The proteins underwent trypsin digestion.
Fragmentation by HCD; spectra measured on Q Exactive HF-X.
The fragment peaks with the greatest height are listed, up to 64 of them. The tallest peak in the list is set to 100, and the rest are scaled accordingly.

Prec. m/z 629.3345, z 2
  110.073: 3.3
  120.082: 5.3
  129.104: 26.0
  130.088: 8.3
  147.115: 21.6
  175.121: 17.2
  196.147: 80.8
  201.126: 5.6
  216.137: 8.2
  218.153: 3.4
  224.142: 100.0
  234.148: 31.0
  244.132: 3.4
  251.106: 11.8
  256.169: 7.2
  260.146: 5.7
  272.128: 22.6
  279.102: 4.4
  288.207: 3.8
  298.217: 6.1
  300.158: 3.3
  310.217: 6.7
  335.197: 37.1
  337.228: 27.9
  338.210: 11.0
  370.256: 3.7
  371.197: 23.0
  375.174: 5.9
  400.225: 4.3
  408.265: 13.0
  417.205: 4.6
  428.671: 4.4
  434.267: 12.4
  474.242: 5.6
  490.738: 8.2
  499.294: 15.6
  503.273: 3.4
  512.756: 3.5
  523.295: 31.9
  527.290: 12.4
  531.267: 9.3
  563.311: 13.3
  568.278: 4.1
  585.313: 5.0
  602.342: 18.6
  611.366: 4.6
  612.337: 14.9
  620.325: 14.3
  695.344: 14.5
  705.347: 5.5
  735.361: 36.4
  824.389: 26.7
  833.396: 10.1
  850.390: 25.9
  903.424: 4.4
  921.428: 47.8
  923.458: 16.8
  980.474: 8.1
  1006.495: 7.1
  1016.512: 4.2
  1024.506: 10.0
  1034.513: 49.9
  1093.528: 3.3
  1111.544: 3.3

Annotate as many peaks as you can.
m/z 129.104: y(1)-H2O
m/z 130.088: y(1)-NH3
m/z 147.115: y(1)
m/z 216.137: y(2)-H2O
m/z 234.148: y(2)
m/z 298.217: internal LIA
m/z 310.217: a(3)
m/z 335.197: y(3)
m/z 338.210: b(3)
m/z 417.205: internal EVTS
m/z 434.267: y(4)
m/z 523.295: b(5)
m/z 563.311: y(5)
m/z 620.325: prec-H2O++
m/z 695.344: b(7)
m/z 735.361: y(7)
m/z 824.389: b(8)
m/z 903.424: y(9)-NH3
m/z 923.458: b(9)
m/z 1006.495: b(10)-H2O
m/z 1016.512: y(10)-NH3
m/z 1024.506: b(10)
m/z 1093.528: b(11)-H2O
m/z 1111.544: b(11)

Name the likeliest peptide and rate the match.
1. [Gln->pyro-Glu]-QLIANGDEVTSK (confidence 90%)

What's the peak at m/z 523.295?
m/z 523.295 is b(5): the first 5 residues (QLIAN), charge 1+.